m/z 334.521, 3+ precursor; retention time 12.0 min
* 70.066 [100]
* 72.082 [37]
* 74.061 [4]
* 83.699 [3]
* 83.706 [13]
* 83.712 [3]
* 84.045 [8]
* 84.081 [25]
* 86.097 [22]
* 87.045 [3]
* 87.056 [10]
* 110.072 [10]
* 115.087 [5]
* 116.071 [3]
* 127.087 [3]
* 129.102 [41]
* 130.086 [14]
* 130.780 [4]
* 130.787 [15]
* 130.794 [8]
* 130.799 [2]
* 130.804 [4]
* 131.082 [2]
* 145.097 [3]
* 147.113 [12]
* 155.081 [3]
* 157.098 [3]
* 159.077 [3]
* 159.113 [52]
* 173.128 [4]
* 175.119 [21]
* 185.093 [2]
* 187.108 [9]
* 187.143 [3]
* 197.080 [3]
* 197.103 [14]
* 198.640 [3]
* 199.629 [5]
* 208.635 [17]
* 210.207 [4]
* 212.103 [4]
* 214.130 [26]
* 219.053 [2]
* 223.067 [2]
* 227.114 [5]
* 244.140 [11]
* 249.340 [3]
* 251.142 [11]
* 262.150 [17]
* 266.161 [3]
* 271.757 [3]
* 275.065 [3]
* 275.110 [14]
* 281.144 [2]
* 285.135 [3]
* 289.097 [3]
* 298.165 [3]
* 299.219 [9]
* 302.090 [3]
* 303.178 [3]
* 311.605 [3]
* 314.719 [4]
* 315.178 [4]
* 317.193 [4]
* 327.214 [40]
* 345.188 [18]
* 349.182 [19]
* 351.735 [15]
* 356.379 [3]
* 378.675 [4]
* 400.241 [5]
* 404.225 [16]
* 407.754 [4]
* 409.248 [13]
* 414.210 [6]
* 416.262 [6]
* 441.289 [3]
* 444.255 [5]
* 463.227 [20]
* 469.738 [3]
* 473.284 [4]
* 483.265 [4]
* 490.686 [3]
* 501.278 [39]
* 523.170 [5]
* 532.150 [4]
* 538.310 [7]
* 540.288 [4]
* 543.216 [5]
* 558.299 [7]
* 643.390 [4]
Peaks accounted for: y1 +R 175.119, y2 +Q 303.178, y3 +T 404.225, y5 +GP 558.299, b2 +SR 244.140, b3 +T 345.188, b4 +V 444.255, b5 +G 501.278, b5++ 251.142, y5-H2O 540.288, b2-NH3 227.114, b5-H2O 483.265, a3 317.193, a4 416.262, a5 473.284, imm. P 70.066, imm. V 72.082, imm. T 74.061, imm. Q-NH3 84.045
Peptide: SRTVGPTQR (99%)
Modified residues: none
Calculated monoisotopic mass: 1000.5414 Da
Bonds covered: 7 of 8
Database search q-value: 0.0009
Observed mass: 1000.541 Da
Stretches of unproven order: S1-R2

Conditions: The sample was obtained from Homo sapiens. Experimental condition: material: ovarian tumor tissue; clinical group: high-grade serous ovarian carcinoma; extract: MHC class I immunoprecipitated peptides (W6/32). The analysis was done without digesting the sample with a protease. MS/MS acquired on Q Exactive HF.